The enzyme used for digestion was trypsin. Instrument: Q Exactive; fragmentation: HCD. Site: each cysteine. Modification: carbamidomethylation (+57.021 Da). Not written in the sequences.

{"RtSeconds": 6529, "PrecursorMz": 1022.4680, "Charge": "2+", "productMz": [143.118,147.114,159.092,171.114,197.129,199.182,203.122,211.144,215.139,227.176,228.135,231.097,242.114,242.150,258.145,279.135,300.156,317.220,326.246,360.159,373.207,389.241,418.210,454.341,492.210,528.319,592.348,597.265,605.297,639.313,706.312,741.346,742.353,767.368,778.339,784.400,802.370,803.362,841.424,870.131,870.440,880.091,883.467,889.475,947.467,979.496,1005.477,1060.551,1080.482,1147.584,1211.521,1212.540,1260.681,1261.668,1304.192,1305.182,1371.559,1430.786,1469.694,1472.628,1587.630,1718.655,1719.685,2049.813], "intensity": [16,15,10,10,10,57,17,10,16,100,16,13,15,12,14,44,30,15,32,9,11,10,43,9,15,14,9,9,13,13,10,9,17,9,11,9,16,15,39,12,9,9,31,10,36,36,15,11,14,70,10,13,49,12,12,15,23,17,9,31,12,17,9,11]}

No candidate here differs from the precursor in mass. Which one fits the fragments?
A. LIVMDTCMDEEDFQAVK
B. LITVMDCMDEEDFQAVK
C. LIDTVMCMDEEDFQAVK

A: LIVMDTCMDEEDFQAVK.

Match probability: 0.99
Annotated peaks: 147.114 y1 +K | 317.220 y3 +AV | 592.348 y5 +FQ | 1080.482 y9 | 1211.521 y10 +M | 1371.559 y11 +C | 1472.628 y12 +T | 1587.630 y13 +D | 1718.655 y14 +M | 227.176 b2 +LI | 326.246 b3 +V | 597.265 y10-H2O(2+) | 199.182 a2